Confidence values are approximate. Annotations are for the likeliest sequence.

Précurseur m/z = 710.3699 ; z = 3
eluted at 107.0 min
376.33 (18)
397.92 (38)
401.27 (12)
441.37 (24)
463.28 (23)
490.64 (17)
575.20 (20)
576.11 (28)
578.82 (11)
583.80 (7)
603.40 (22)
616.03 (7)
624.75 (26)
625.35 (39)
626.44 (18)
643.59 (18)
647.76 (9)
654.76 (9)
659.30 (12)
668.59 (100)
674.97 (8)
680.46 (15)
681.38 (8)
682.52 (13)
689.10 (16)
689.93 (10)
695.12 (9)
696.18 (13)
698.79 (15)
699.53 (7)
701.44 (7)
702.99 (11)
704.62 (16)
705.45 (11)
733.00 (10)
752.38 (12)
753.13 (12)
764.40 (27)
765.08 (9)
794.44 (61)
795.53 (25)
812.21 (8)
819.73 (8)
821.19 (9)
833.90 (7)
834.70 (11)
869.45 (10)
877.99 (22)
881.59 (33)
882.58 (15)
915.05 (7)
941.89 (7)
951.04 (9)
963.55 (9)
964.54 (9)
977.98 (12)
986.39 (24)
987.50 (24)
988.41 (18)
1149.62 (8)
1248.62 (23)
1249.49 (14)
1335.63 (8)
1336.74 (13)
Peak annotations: 376.33 = y1, 463.28 = y2, 626.44 = y3, 794.44 = y5, 397.92 = y5^2, 881.59 = y6, 441.37 = y6^2, 583.80 = y8^2, 915.05 = y14^2, 1248.62 = b9, 624.75 = b9^2, 1335.63 = b10, 668.59 = b10^2, 752.38 = b12^2, 833.90 = b13^2, 680.46 = y4-17, 616.03 = b9-18^2, 963.55 = b7 or y7-17, 704.62 = p-18^3, 681.38 = y4-17 13C, 795.53 = y5 13C, 882.58 = y6 13C, 1249.49 = b9 13C
Putative peptide: (+229.16)-AAEDSPYWVSPAYSK(+229.16)
Confidence in the match: 0.99
Modifications: a TMT 6/10/11-plex tag on the N-terminus and a TMT 6/10/11-plex tag on K15 | Monoisotopic mass: 2128.0883 Da | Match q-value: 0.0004 | Source protein: WD repeat-containing protein 70 (WDR70, Q9NW82) | Protein's organism: Homo sapiens | Neutral mass: 2128.088 Da

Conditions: The specimen is from Homo sapiens. Digestion enzyme: trypsin. Fragmentation was carried out by CID, with Orbitrap Fusion Lumos as the instrument. MS2 resolution: low (0.5 m/z tolerance).